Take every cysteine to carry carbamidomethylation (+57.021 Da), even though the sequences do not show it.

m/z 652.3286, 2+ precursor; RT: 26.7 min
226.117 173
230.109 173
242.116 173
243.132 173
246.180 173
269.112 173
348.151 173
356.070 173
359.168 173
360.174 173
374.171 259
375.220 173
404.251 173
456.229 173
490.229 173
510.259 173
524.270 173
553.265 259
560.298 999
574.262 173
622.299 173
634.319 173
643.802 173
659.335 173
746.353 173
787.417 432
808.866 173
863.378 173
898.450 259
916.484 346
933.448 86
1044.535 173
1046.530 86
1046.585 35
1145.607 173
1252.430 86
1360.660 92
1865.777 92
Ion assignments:
mz,ion
246.180,y2
375.220,y3
560.298,y5
787.417,y7
916.484,y8
1044.535,y9
898.450,y8-H2O
242.116,b3-H2O
643.802,p-NH3^2+
ID: GTTQENIGQEVK (prob. 99%)
Elemental formula: C53H90N16O22
Calculated mass: 1302.6416 Da
Precursor mass error: +0.8 ppm
Intensity explained: 39%
Stretches of unproven order: G1-T3, N6-I7, G8-Q9, V11-K12

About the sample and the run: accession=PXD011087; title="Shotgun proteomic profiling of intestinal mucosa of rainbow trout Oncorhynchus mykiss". Sample organism: Oncorhynchus mykiss. Posterior intestinal mucosa scraped, pooled from 3 fish, lysed in urea/thiourea/CHAPS buffer, FASP digestion with trypsin/Lys-C, iRT peptides spiked; microflow C18 LC on TripleTOF 5600+, information-dependent acquisition (Top-40) for library, SWATH for quantification. Sample details: material: posterior intestinal mucosa; treatment: Yersinia ruckeri biotype 1 (CSF007-82) bath exposure; time: 3 days post exposure; extract: FASP tryptic digest. The enzyme used for digestion was trypsin. Run on TripleTOF 5600.